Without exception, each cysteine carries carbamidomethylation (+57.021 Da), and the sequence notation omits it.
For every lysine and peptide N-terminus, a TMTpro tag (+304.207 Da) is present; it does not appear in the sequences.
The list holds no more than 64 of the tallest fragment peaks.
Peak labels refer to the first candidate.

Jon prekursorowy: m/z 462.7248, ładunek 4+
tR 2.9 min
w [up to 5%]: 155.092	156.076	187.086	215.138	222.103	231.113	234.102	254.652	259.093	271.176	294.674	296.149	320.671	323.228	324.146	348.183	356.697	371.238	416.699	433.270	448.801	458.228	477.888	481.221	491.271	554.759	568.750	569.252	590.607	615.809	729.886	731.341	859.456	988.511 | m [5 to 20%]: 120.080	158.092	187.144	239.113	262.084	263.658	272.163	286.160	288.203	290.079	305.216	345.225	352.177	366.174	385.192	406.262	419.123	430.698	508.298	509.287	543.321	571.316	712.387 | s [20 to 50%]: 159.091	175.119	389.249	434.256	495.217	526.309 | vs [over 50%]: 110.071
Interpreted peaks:
175.119	y1 +R
288.203	y2 +I
389.249	y3 +T
526.309	y4 +H
263.658	y4(2+)
712.387	y5 +W
356.697	y5(2+)
859.456	y6 +F
434.256	b1 +E
571.316	b2 +H
286.160	b2(2+)
731.341	b3 +C
366.174	b3(2+)
430.698	b4(2+) +E
495.217	b5(2+) +E
568.750	b6(2+) +F
158.092	y1-NH3
271.176	y2-NH3
371.238	y3-H2O
508.298	y4-H2O
509.287	y4-NH3
254.652	y4-H2O(2+)
348.183	y5-NH3(2+)
406.262	a1
543.321	a2
458.228	parent-H2O(4+)
187.144	internal TI-CO
215.138	internal TI
239.113	internal HT
259.093	internal EE
262.084	internal CE-CO
290.079	internal CE
296.149	internal WH-CO
324.146	internal WH
419.123	internal CEE
110.071	imm. H
120.080	imm. F
159.091	imm. W
305.216	whole tag
569.252	b6(2+) iso1
Shortlist:
1) EHCEEFWHTIR - secure, 99%
Modified residues: only the fixed ones | Monoisotopic mass: 1846.8745 Da | Intensity explained: 85% | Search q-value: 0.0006 | Taxon: Homo sapiens | Precursor neutral mass: 1846.870 Da

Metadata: Origin (species): Homo sapiens. Post-mortem spinal cord tissue from C9orf72 ALS patients treated with the antisense oligonucleotide BIIB078, untreated C9orf72 ALS cases and controls was profiled by global proteomics to assess target engagement and proteome changes. Samples were TMT-multiplexed in two batches, each fractionated offline by high-pH reversed-phase chromatography. Sample conditions: run type: fraction series; material: spinal cord tissue; extract: high-pH reversed-phase peptide fraction; fraction: 55. The digesting enzyme was trypsin. Mass spectrometer: Orbitrap Astral. Fragmentation method: HCD.